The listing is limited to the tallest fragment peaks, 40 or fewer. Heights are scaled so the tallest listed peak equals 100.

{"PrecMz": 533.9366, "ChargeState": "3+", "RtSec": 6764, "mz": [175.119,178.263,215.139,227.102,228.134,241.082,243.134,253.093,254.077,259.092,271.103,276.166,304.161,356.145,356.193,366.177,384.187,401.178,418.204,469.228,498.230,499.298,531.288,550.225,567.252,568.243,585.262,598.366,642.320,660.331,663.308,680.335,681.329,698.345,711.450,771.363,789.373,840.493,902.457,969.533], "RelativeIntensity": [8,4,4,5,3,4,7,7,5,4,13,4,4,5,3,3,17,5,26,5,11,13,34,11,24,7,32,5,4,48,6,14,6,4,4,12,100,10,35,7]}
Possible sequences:
1. (ac)-NNLNSLIEEINER	85%
Modifications: acetylation on the N-terminus | Calculated monoisotopic mass: 1598.7900 Da | Mass error: -1.3 ppm | Cleavages seen: 11 of 12 | Source protein: Condensin complex subunit 3 (YCG1, Q06680) | Position in protein: 898-910 | Organism: Saccharomyces cerevisiae | Order not fixed by the main ion series: N1-N2
Peak annotations:
y1	175.119
y2	304.161
y3	418.204
y4	531.288
y5	660.331
y6	789.373
y7	902.457
b2	271.103
b3	384.187
b4	498.230
b5	585.262
b6	698.345
y3-NH3	401.178
y5-H2O	642.320
y6-H2O	771.363
b2-H2O	253.093
b2-NH3	254.077
b3-H2O	366.177
b5-H2O	567.252
b6-H2O	680.335
a3	356.193
internal IE-CO	215.139
internal NL	228.134
internal EE-H2O	241.082
internal IE	243.134
internal EE	259.092

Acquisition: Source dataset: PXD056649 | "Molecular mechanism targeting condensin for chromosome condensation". The material is from Saccharomyces cerevisiae. The sample: material: recombinant Sgo1 (350-590) with Ycg1 (6-932, delta 499-555)-Brn1 (384-529); treatment: BS3 crosslinking; extract: gel band, trypsin digest. Proteins were cut into peptides with trypsin. Source instrument: Orbitrap Fusion Lumos.